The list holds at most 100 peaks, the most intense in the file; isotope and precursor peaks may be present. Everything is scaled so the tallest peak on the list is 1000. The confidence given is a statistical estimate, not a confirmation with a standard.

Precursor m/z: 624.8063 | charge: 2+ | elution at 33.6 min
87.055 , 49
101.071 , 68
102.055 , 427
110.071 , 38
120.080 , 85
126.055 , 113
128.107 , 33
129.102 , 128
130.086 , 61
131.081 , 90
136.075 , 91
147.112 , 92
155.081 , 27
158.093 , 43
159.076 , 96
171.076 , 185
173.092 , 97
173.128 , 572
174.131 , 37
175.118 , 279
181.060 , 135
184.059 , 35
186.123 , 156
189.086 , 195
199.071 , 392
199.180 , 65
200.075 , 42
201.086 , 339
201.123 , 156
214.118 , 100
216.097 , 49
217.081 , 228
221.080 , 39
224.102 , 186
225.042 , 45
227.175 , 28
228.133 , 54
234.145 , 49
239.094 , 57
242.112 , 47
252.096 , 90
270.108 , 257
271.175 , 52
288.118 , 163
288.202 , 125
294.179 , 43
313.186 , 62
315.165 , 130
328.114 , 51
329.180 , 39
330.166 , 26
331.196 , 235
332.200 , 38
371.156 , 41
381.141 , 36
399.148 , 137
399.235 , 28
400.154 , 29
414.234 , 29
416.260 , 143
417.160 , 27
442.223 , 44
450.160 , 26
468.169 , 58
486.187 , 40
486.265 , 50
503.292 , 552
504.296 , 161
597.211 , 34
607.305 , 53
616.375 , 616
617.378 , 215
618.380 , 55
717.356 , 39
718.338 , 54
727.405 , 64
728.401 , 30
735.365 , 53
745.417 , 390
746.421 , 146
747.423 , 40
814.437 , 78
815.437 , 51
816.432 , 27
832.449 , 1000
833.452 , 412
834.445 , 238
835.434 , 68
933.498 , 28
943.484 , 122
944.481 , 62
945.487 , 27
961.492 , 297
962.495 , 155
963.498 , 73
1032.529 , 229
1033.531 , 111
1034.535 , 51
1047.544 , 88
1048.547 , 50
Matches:
1) ESAESELSQLR, high
Monoisotopic mass: 1247.5994 Da
Precursor mass error: -1.1 ppm
Explained intensity: 72%
Taxon: Canis lupus
Order not fixed by the main ion series: E1-S2
Fragment assignments:
* 101.07 = imm. Q
* 102.06 = a1
* 131.08 = int SA-CO
* 158.09 = y1-NH3
* 159.08 = int SA
* 173.09 = int AE-CO
* 173.13 = int LS-CO
* 174.13 = int LS-CO 13C
* 175.12 = y1
* 189.09 = a2
* 199.07 = b2-H2O
* 200.08 = b2-H2O 13C
* 201.09 = int AE
* 201.12 = int LS
* 216.10 = int SQ
* 217.08 = b2
* 270.11 = b3-H2O
* 271.18 = y2-NH3
* 288.12 = b3
* 288.20 = y2
* 329.18 = int LSQ
* 330.17 = int SEL
* 399.15 = b4-H2O
* 399.24 = y3-NH3
* 400.15 = b4-H2O 13C
* 416.26 = y3
* 417.16 = b4
* 486.27 = y4-NH3
* 503.29 = y4
* 504.30 = y4 13C
* 616.38 = y5
* 617.38 = y5 13C
* 618.38 = y5 13C2
* 727.41 = y6-H2O
* 745.42 = y6
* 746.42 = y6 13C
* 747.42 = y6 13C2
* 814.44 = y7-H2O
* 815.44 = y7-H2O 13C
* 832.45 = y7
* 833.45 = y7 13C
* 943.48 = y8-H2O
* 944.48 = y8-H2O 13C
* 945.49 = y8-H2O 13C2
* 961.49 = y8
* 962.50 = y8 13C
* 963.50 = y8 13C2
* 1032.53 = y9
* 1033.53 = y9 13C
* 1034.54 = y9 13C2

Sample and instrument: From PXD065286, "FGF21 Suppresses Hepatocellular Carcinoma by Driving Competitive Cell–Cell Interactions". The sample is from Canis lupus familiaris. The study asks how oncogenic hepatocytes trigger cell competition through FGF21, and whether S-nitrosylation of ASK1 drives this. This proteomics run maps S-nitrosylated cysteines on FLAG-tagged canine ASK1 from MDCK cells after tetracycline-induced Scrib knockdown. Conditions of this sample: strain: MDCK; material: cells; genotype: FLAG-tagged ASK1 stable expression with tetracycline-inducible Scrib shRNA; extract: biotin switch, anti-FLAG immunoprecipitation of ASK1, trypsin digest. Proteins were digested with trypsin. Instrument for these spectra: Q Exactive.